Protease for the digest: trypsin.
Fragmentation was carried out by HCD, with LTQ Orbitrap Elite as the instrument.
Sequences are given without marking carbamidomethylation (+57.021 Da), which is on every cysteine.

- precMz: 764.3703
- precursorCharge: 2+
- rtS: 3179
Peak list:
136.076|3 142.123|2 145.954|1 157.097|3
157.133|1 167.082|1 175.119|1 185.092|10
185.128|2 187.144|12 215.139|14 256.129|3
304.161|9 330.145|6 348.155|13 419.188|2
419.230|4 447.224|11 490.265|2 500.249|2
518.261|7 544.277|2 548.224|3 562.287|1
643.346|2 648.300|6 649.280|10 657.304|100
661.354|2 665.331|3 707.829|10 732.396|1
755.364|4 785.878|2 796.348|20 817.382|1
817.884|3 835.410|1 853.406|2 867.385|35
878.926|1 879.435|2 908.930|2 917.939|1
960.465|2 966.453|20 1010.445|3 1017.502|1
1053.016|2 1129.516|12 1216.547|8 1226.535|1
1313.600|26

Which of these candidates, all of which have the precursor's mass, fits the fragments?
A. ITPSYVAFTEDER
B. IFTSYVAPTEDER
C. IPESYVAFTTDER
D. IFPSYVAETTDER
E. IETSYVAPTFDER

The answer is A. In terms of matched b and y ions, the counts are 16 for A, 7 for B, 4 for C, 4 for D and 5 for E.

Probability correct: 0.99
Assignments: 175.119: y1, 304.161: y2, 419.188: y3, 649.280: y5, 796.348: y6, 867.385: y7, 966.453: y8, 1129.516: y9, 1216.547: y10, 1313.600: y11, 657.304: y11 2+, 707.829: y12 2+, 215.139: b2, 562.287: b5, 661.354: b6, 732.396: b7, 648.300: y11-H2O 2+, 544.277: b5-H2O, 643.346: b6-H2O, 187.144: a2, 755.364: precursor-H2O 2+, 157.097: int PS-CO, 167.082: int PS-H2O, 185.092: int PS, 330.145: int PSY-H2O, 348.155: int PSY, 419.230: int VAFT, 447.224: int PSYV, 518.261: int PSYVA, 665.331: int PSYVAF, 136.076: immonium Y